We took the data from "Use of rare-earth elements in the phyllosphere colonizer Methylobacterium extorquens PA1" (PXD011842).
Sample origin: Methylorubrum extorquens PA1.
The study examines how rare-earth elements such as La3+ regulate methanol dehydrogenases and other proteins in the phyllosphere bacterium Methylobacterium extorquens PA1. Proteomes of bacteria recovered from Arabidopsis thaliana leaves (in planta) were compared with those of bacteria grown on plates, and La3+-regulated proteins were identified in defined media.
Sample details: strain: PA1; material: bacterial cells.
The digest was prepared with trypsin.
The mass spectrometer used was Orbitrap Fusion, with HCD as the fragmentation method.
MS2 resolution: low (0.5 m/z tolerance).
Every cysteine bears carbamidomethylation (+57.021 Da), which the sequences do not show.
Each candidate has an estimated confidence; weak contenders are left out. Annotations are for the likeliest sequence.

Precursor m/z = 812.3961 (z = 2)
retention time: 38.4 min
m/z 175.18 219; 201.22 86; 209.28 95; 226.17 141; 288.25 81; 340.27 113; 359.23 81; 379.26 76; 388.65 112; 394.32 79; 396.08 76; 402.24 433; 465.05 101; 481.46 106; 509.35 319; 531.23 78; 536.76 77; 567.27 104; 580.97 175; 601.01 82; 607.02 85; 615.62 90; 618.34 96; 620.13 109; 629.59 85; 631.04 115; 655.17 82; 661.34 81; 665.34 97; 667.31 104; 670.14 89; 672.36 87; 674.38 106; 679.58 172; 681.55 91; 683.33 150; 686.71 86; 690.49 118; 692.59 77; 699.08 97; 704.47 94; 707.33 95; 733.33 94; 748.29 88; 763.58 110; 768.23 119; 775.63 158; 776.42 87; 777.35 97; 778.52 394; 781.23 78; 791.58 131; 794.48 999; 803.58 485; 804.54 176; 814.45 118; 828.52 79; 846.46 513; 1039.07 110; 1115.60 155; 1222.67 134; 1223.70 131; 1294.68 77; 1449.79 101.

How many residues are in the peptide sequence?
The peptide is 16 residues long.

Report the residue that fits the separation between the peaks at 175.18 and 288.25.
A residue mass of 113.08, that of leucine or isoleucine (L/I), matches the observed gap of 113.07.

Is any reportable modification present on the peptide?
Yes. Modification list: cyclisation to pyroglutamate on the N-terminus.

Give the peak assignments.
175.18 (y1) | 288.25 (y2) | 379.26 (b4-NH3) | 396.08 (b4) | 402.24 (y3) | 481.46 (y9++ or a5) | 509.35 (b5) | 775.63 (y7) | 778.52 (b8) | 803.58 (precursor-H2O++) | 828.52 (y8-H2O) | 846.46 (y8) | 1115.60 (y11) | 1222.67 (b13) | 1449.79 (b15)

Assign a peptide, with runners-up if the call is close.
1. (pyro)-QRGALPGDASGNDNLR (confidence 0.99)